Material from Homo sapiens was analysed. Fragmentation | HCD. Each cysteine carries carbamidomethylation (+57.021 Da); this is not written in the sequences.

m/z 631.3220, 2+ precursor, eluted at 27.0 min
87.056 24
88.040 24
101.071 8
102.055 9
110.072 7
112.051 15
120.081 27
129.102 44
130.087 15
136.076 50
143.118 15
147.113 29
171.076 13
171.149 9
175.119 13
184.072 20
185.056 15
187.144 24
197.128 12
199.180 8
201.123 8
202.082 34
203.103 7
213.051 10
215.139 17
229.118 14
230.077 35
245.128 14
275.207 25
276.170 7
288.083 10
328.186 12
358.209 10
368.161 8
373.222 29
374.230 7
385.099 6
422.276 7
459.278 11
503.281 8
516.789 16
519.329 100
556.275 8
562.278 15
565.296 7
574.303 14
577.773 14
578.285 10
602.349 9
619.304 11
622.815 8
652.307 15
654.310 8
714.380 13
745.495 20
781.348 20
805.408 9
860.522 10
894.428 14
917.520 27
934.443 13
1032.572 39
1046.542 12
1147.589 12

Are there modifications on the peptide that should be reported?
Reportable modification: yes; deamidation on N3.

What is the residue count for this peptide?
The peptide has 11 residues.

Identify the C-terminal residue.
Lysine (K).

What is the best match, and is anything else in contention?
NDN[Deamidated]GDLLPFKK
ID confidence: 0.99

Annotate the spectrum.
87.056	a1
88.040	imm(D)
120.081	imm(F)
129.102	y1-H2O
130.087	y1-NH3
147.113	y1
201.123	int DL-CO
202.082	a2
213.051	b2-NH3
229.118	int DL
230.077	b2
245.128	int PF
275.207	y2
276.170	int FK
288.083	int DN[Deamidated]G
373.222	int PFK
385.099	b4-NH3
422.276	y3
459.278	y8++
516.789	y9++
519.329	y4
565.296	y10-H2O++
574.303	y10++
622.815	prec-NH3++
745.495	y6
860.522	y7
1032.572	y9
1147.589	y10

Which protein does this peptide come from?
1-acyl-sn-glycerol-3-phosphate acyltransferase beta (AGPAT2, O15120), residues 176 to 186.

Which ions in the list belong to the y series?
y1, y2, y3, y4, y6, y7, y8, y9 and y10.